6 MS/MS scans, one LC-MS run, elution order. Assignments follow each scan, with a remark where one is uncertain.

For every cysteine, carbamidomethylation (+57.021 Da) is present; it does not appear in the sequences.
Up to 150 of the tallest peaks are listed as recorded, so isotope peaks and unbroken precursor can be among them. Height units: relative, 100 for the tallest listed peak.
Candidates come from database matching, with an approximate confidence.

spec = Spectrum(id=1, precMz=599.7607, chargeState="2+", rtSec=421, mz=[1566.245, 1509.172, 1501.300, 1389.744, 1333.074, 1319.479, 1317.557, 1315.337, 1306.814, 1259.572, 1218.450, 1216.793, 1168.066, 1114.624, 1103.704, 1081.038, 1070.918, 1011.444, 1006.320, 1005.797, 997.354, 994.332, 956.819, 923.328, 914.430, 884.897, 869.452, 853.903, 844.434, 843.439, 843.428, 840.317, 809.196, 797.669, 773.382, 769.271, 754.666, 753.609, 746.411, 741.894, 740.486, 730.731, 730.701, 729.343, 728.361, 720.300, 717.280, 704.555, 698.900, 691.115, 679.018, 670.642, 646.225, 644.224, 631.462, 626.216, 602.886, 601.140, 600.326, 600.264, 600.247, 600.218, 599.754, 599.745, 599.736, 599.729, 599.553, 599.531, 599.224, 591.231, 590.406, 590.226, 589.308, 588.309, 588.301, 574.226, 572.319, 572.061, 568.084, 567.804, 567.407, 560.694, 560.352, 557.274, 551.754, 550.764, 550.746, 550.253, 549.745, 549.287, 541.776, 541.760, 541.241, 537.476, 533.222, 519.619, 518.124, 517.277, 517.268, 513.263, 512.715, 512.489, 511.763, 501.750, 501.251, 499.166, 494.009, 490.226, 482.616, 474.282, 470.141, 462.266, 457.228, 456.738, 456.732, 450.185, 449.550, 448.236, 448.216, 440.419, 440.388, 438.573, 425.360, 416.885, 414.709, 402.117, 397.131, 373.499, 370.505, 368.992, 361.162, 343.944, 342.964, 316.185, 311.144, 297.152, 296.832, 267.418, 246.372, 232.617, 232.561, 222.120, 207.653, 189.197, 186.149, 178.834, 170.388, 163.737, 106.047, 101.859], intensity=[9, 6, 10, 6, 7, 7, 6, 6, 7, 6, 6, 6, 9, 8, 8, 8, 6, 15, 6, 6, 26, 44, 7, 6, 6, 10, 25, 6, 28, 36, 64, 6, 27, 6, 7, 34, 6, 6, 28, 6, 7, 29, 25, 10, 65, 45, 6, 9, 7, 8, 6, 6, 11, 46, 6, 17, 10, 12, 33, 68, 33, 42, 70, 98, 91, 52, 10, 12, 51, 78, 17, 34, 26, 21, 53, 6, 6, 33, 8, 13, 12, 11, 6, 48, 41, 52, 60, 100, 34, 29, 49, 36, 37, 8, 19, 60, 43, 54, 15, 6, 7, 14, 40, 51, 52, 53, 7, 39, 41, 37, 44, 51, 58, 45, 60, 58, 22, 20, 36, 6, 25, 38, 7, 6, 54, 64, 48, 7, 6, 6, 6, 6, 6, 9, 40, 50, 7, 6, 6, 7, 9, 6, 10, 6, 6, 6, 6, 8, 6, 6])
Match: STS(+79.97)PSAAGGQQK (prob. 80%) or S(+79.97)TSPSAAGGQQK (prob. 5%)
Annotated peaks (first sequence): 456.73 y10-H3PO4^2, 517.28 y5, 550.76 parent-H3PO4^2, 588.31 y6, 599.75 parent^2, 728.36 y8-H2O, 729.34 y8-NH3, 843.43 y9, 844.43 y9 M+1

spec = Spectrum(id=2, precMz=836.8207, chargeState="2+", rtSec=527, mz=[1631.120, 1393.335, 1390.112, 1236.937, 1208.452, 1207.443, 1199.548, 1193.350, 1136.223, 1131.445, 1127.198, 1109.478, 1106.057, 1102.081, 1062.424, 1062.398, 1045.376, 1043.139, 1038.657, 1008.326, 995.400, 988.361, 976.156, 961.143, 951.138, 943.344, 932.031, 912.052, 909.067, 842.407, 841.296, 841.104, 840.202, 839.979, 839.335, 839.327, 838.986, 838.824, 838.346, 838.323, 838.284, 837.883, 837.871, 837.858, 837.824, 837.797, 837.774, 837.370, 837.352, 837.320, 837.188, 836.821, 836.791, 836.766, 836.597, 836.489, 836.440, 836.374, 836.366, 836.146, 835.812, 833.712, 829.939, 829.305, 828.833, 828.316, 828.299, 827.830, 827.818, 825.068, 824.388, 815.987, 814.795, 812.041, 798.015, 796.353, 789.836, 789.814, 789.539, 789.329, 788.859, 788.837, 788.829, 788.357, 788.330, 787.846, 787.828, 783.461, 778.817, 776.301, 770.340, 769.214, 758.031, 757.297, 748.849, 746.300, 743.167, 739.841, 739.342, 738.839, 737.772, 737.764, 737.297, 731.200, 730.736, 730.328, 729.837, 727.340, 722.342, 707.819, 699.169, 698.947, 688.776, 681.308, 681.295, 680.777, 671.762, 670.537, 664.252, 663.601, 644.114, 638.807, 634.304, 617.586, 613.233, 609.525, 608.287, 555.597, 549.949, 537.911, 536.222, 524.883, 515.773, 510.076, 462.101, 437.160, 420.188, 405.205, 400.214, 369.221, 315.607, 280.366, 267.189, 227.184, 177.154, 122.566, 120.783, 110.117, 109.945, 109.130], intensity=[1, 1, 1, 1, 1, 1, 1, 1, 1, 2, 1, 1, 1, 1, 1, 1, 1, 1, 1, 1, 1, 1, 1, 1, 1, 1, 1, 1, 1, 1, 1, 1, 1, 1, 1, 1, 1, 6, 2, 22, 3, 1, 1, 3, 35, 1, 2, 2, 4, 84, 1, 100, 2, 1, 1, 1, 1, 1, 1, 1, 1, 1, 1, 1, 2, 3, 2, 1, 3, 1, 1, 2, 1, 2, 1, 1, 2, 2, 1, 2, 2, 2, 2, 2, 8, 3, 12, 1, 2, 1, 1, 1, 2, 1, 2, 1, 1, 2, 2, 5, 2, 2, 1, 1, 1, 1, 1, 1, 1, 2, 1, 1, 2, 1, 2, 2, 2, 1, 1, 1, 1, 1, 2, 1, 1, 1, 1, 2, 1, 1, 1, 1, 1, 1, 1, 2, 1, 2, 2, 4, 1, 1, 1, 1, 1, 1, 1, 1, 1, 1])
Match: TPS(+79.97)RHSCSGSS(+79.97)PPR (prob. 35%) or TPSRHS(+79.97)CSGSS(+79.97)PPR (prob. 25%) or T(+79.97)PSRHSCSGSS(+79.97)PPR (prob. 10%) or TPSRHSCS(+79.97)GSS(+79.97)PPR (prob. 5%)
Annotated peaks (first sequence): 369.22 y3, 536.22 y4, 688.78 y12-H3PO4^2, 737.30 y13-H3PO4^2, 737.77 y12^2, 746.30 b6, 787.83 parent-H3PO4^2, 788.33 parent-H3PO4^2 M+1, 788.83 parent-H3PO4^2 M+2, 788.84 parent-H3PO4^2 M+2, 789.33 parent-H3PO4^2 M+3, 827.82 parent-H2O^2, 828.30 parent-NH3^2, 828.32 parent-H2O^2 M+1, 836.82 parent^2, 837.32 parent^2 M+1

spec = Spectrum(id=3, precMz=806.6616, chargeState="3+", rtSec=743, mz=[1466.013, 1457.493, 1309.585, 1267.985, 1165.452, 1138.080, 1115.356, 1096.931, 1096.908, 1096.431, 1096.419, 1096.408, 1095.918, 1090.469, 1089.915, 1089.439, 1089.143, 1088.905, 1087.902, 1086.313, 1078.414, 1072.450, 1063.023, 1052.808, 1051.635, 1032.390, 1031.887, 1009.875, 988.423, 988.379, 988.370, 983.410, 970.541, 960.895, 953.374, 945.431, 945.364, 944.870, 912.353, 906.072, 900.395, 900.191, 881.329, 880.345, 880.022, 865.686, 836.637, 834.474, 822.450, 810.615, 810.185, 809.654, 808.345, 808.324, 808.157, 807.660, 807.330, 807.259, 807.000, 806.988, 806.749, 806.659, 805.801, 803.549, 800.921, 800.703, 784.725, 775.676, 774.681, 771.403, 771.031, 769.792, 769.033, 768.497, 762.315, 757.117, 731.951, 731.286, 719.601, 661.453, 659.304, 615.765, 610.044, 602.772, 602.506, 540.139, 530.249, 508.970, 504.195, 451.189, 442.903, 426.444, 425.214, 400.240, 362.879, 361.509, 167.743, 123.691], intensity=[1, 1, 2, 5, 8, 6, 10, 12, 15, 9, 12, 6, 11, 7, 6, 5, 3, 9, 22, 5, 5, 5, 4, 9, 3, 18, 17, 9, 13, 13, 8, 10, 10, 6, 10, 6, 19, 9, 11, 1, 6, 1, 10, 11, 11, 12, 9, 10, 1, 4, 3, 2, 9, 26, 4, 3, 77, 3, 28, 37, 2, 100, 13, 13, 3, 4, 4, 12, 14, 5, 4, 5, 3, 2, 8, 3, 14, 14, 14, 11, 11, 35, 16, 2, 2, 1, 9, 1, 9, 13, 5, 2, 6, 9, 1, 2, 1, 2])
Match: VQQSSESSTSS(+79.97)PS(+79.97)QHEATPGAR (prob. 30%) or VQQSSESSTS(+79.97)SPS(+79.97)QHEATPGAR (prob. 10%) or VQQSSESSTSS(+79.97)PSQHEAT(+79.97)PGAR (prob. 10%) or VQQSSESS(+79.97)TSSPS(+79.97)QHEATPGAR (prob. 10%)
Annotated peaks (first sequence): 425.21 b4-H2O, 530.25 b5, 615.77 y11^2, 659.30 b6, 806.66 parent^3, 806.99 parent^3 M+1, 807.00 parent^3 M+1, 807.33 parent^3 M+2, 807.66 parent^3 M+3, 880.35 y16^2, 944.87 y17^2, 945.36 y17^2 M+1, 960.90 b18-H3PO4^2, 988.38 y18^2, 1009.88 b18^2, 1031.89 y19^2, 1032.39 y19^2 M+1, 1078.41 b20-NH3^2, 1090.47 b11-H3PO4, 1095.92 y20^2, 1096.42 y20^2 M+1

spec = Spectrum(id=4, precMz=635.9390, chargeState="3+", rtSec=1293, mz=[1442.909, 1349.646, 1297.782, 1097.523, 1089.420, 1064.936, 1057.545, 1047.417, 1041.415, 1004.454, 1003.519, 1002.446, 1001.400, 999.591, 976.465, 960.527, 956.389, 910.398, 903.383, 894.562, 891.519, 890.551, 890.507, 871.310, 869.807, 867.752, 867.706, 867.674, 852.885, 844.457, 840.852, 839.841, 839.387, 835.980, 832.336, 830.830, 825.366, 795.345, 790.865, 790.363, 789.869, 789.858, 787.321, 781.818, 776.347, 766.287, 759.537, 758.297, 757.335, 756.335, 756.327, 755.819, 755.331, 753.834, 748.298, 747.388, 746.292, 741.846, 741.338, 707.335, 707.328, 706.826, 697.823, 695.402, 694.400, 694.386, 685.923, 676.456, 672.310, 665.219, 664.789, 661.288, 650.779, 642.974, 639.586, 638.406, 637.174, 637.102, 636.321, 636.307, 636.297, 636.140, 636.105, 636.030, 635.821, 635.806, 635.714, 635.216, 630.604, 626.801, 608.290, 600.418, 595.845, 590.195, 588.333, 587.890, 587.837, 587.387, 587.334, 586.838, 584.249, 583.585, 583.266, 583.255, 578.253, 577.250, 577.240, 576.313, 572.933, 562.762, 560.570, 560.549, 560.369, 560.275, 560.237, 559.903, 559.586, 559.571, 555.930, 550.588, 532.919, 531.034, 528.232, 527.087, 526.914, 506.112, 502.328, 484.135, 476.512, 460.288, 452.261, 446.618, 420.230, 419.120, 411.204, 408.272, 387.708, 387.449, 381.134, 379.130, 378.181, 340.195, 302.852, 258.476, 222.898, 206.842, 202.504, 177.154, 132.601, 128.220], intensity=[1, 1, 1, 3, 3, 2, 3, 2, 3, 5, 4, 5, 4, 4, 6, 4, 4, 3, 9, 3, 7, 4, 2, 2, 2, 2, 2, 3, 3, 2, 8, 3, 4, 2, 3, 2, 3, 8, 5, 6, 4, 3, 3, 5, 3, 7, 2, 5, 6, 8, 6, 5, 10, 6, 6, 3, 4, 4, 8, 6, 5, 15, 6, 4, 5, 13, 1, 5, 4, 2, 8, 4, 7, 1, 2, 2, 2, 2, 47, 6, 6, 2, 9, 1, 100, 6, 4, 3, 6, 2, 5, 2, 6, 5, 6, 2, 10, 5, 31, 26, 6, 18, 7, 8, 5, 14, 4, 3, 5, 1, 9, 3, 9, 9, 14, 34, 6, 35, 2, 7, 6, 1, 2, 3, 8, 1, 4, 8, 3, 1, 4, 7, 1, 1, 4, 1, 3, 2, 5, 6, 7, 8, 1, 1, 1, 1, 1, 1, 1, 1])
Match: ASAPS(+79.97)PNAQVACDHCLK (prob. 90%)
Annotated peaks: 420.23 y3, 559.57 y14^3, 559.90 y14^3 M+1, 560.24 y14^3 M+2, 672.31 y5, 697.82 y12-H2O^2, 706.83 y12^2, 707.33 y12^2 M+1, 741.34 y13-H3PO4^2, 741.85 y13-H3PO4^2 M+1, 758.30 b8-H2O, 781.82 y13-NH3^2, 789.86 y14-H3PO4^2, 790.36 y14-H3PO4^2 M+1, 790.87 y14-H3PO4^2 M+2, 825.37 y15-H3PO4^2, 832.34 y6, 903.38 y7, 976.47 b11-H3PO4, 1002.45 y8

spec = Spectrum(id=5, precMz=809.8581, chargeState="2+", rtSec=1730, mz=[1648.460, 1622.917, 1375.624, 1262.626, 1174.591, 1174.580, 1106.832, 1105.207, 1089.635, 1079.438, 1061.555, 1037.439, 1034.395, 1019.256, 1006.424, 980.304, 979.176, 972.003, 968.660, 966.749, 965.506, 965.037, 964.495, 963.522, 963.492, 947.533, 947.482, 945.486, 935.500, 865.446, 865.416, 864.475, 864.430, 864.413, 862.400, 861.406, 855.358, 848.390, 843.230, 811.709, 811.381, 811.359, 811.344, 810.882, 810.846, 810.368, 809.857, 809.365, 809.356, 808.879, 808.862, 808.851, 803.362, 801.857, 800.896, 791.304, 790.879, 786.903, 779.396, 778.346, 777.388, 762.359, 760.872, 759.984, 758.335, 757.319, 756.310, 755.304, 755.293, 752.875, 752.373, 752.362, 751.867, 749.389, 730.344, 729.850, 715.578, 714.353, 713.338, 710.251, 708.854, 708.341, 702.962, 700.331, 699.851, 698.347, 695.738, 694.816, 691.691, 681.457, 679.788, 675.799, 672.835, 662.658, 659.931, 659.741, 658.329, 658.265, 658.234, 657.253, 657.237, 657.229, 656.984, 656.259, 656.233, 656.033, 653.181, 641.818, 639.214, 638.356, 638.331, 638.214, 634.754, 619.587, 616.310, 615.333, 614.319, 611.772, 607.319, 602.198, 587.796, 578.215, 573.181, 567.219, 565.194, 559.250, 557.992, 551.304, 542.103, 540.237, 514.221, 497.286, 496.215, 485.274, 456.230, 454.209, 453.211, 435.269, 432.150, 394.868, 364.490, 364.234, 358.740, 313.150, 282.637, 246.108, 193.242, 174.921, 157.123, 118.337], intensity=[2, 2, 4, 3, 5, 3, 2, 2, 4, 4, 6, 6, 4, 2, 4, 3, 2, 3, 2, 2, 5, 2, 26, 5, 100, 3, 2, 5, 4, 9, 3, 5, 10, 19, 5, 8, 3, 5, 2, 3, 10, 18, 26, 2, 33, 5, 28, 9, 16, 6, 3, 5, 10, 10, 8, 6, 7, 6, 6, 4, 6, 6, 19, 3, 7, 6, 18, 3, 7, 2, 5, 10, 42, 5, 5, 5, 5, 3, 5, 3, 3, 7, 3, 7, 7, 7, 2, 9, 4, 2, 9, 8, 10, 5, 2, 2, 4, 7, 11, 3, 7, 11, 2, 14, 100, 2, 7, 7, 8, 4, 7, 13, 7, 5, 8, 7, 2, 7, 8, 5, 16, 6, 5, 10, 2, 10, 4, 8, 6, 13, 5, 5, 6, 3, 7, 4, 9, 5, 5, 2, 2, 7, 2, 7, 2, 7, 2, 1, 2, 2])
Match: LHLADAQDVPNTS(+79.97)AS (prob. 80%) or LHLADAQDVPNT(+79.97)SAS (prob. 15%)
Annotated peaks (first sequence): 246.11 y3-H3PO4, 313.15 int(PNT), 364.23 b3, 435.27 b4, 587.80 b11^2, 638.21 y6-H2O, 638.33 b12^2, 639.21 y6-H2O M+1, 656.23 y6, 672.84 b13-H3PO4^2, 708.34 b14-H3PO4^2, 749.39 b7, 755.29 y7, 760.87 parent-H3PO4^2, 809.86 parent^2, 864.41 b8, 865.42 b8 M+1, 945.49 b9-H2O, 963.49 b9, 964.50 b9 M+1, 965.51 b9 M+2, 1174.58 b11

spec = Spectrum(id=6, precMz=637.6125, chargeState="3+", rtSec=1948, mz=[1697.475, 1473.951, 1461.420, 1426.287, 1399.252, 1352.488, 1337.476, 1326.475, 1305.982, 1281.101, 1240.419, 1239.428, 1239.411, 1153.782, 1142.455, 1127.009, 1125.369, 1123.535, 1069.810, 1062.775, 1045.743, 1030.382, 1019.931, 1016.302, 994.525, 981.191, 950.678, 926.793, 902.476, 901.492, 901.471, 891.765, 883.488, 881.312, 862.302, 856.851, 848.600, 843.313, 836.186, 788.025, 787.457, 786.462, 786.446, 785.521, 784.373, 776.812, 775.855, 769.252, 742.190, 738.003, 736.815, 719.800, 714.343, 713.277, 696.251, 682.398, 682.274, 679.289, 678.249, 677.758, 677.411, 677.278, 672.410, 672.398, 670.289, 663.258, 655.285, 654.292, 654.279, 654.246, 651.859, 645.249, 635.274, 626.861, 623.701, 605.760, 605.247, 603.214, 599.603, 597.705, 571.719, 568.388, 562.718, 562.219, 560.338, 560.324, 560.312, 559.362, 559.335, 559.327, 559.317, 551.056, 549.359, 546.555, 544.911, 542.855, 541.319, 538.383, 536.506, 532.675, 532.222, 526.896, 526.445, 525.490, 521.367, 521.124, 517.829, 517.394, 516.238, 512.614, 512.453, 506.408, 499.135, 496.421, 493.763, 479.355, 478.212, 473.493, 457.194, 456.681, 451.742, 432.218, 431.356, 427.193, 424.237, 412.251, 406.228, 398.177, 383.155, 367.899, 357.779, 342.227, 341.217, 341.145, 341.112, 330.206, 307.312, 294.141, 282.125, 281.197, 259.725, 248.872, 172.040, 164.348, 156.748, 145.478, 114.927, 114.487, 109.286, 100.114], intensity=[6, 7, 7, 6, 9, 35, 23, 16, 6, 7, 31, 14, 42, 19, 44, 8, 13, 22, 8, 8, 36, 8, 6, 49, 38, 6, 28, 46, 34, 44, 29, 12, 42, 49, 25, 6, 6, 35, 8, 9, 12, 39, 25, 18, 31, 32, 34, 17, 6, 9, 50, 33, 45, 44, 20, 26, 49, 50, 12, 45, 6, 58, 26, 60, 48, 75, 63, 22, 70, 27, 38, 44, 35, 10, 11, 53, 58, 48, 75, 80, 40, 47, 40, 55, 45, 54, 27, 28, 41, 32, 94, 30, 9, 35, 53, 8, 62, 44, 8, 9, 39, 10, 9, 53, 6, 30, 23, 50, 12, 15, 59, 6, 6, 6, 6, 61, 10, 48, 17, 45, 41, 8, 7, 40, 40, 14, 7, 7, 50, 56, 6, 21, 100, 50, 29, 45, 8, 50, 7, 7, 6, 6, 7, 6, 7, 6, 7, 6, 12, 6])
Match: RT(+79.97)PSDDEEDNLFAPPK (prob. 60%) or RTPS(+79.97)DDEEDNLFAPPK (prob. 40%)
Annotated peaks (first sequence): 341.22 y3, 412.25 y4, 424.24 b4-H3PO4, 456.68 b8-H3PO4^2, 559.33 y5, 654.28 b6-H3PO4, 672.41 y6, 736.82 b13-H3PO4^2, 776.81 b13-H2O^2, 786.45 y7, 881.31 b7, 901.47 y8, 1125.37 b9, 1239.41 b10, 1240.42 b10 M+1, 1352.49 b11

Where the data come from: Sample source (organism): Homo sapiens. The sample: strain: HEK293T; material: cell lysate; extract: TiO2 phosphopeptide enrichment. Proteins were subjected to digestion with trypsin.